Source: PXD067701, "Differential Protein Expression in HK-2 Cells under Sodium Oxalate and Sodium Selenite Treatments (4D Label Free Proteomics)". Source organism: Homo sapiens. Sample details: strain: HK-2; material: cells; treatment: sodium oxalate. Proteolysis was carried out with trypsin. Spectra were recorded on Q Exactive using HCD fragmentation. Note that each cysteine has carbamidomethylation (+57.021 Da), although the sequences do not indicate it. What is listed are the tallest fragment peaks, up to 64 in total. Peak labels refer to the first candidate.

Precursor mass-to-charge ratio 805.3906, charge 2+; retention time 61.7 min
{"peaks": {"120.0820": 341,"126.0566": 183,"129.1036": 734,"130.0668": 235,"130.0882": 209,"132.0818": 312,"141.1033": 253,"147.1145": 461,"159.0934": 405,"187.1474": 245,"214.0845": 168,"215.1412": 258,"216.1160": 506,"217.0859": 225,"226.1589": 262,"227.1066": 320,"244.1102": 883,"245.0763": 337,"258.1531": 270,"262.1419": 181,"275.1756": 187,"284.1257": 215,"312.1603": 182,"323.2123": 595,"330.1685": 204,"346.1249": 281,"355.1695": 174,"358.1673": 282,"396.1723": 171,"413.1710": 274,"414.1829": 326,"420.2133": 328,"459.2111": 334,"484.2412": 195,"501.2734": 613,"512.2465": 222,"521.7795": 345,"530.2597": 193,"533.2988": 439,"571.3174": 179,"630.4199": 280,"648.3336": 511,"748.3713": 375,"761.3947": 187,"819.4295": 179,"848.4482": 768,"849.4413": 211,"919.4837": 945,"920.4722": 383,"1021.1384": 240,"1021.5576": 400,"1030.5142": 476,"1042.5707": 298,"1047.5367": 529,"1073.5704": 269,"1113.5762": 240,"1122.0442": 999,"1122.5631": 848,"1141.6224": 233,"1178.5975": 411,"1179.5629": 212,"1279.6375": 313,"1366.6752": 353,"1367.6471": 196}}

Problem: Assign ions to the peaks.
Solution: y1-H2O 129.1036; y1-NH3 130.0882; y1 147.1145; imm. W 159.0934; a2 216.1160; b2 244.1102; y2 262.1419; b4-H2O 414.1829; y4 420.2133; y5 533.2988; y6 648.3336; y8 848.4482; y9 919.4837; y10-NH3 1030.5142; y10 1047.5367; y11 1178.5975; y12 1279.6375; y13 1366.6752

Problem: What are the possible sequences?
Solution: GWSTMQASLDLGTDK
P(correct): 99%

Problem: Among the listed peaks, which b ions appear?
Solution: b2.

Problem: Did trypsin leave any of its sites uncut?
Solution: It has none.

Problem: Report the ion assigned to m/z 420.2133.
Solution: m/z 420.2133 is identified as y4, representing the last 4 residues (GTDK), charge 1+.